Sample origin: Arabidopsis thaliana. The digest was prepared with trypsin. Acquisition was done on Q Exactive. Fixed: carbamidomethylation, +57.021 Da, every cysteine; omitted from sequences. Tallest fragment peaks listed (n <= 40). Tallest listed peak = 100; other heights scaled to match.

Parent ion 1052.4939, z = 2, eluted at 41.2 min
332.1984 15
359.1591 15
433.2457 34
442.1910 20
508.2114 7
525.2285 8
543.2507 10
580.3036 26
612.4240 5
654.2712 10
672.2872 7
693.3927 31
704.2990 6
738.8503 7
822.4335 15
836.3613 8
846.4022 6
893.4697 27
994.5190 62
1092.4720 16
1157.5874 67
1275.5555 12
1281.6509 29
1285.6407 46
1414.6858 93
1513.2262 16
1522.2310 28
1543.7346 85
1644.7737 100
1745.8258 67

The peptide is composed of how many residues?
It contains 19 residues.

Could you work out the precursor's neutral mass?
Neutral mass = 2 × (m/z − 1.00728) = 2102.973 Da.

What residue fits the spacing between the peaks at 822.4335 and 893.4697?
With a residue mass of 71.0371, alanine (A) matches the gap of 71.0362.

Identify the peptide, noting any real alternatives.
DAATTTEEQYTAELFTANK
Probability correct: 99%
Not ruled out: none in contention

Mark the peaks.
y3 332.1984; b4 359.1591; y4 433.2457; b5-H2O 442.1910; b6-H2O 543.2507; y5 580.3036; b7-H2O 672.2872; y6 693.3927; y7 822.4335; y8 893.4697; y9 994.5190; y10 1157.5874; y11 1285.6407; y12 1414.6858; y13 1543.7346; y14 1644.7737; y15 1745.8258

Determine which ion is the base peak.
Ion: y14. m/z: 1644.7737. Corresponds to the last 14 residues (TEEQYTAELFTANK), charge 1+.

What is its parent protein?
Nuclear-pore anchor (NUA, A4GSN8), residues 266 to 284; the same sequence is also encoded elsewhere (other genes: 2).

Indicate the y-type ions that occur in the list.
y3, y4, y5, y6, y7, y8, y9, y10, y11, y12, y13, y14 and y15.